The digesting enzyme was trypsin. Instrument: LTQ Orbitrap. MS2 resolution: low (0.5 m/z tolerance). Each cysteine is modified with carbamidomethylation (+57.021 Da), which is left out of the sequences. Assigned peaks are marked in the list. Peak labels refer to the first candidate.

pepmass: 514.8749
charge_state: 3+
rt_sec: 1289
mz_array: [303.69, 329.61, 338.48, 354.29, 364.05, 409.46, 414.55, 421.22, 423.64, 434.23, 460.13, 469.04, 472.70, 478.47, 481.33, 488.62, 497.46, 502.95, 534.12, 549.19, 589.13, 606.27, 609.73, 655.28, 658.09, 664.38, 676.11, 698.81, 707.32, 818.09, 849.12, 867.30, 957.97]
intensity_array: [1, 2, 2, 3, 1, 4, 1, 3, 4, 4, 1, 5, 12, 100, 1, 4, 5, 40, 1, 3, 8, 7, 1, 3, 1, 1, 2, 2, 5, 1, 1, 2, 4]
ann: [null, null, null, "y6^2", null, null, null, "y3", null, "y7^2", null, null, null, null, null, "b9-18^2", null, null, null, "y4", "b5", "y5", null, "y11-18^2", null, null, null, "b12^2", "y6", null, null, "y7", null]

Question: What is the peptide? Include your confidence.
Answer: NTCNVSCTGQNCK
Assignment confidence: very strong
Other possibilities: none found

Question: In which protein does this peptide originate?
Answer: Spider silk-constituting element SpiCE-NMa2A5 (SpiCE-NMa2A5, A0A8X6USZ9), residues 54 to 66.

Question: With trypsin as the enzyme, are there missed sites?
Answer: Zero missed sites.

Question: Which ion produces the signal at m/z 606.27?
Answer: m/z 606.27 = y5; the last 5 residues (GQNCK), charge 1+.

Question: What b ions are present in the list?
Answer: b5 and b12.